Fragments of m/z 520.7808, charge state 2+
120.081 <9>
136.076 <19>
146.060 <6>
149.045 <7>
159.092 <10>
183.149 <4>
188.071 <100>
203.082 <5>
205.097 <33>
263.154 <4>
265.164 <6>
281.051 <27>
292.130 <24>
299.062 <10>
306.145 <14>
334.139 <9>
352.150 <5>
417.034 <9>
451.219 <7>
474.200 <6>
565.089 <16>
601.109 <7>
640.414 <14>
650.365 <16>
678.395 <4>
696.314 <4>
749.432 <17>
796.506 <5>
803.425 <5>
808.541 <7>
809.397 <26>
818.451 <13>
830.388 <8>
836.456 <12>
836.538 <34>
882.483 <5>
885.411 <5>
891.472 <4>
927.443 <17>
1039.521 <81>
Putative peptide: ASLLHQVSW 0.99
Modifications: none | Precursor error: +1.9 ppm | Explained intensity: 21% | Cleavages seen: 4 of 8 | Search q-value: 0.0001 | Protein's organism: Homo sapiens | Observed mass: 1039.547 Da
Peak identities:
205.097 → y1
292.130 → y2
882.483 → y7
650.365 → b6
749.432 → b7
836.456 → b8
818.451 → b8-H2O
159.092 → imm W

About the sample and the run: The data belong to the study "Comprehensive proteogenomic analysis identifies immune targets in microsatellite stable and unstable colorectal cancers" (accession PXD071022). The biological source of the sample is Homo sapiens. Recorded for this sample: material: primary tumor tissue (colon); clinical group: colorectal adenocarcinoma; extract: HLA class I peptides (W6/32 immunoprecipitation). No protease step here; the peptides were measured undigested. Acquisition was done on Orbitrap Ascend.